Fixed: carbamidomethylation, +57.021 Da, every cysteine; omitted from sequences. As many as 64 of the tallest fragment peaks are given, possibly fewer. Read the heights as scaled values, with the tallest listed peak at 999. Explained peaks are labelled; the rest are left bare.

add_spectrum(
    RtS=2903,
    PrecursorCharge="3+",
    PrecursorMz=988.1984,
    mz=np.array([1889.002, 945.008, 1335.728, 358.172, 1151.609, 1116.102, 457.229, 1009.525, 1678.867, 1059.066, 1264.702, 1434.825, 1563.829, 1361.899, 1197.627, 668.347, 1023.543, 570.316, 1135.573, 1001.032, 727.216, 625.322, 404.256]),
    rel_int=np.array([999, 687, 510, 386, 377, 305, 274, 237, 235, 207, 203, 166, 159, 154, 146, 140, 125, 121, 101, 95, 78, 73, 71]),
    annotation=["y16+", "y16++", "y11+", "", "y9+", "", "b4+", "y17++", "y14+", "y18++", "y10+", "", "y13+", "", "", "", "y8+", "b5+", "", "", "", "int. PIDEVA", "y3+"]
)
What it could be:
#1 DIEVLYLVEPIDEVAIQNLQTYKEK 99%
Modified residues: none | Molecular formula: C135H216N30O44 | Monoisotopic mass: 2961.5587 Da | Share of listed intensity explained: 73% | Bond coverage: 12 of 24 | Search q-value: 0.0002 | Precursor neutral mass: 2961.573 Da | Stretches of unproven order: D1-V4, Y6-L7, P10-I11, E13-V14, N18-Y22, K23-K25

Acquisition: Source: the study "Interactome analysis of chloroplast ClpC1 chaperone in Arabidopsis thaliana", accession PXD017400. Taxonomy: Arabidopsis thaliana. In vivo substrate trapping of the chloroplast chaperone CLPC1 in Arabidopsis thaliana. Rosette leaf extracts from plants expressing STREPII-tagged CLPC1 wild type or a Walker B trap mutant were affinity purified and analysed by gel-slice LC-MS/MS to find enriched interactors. The sample: material: rosette leaf, StrepTactin affinity eluate. Proteins were proteolysed with trypsin. The instrument used was Q Exactive.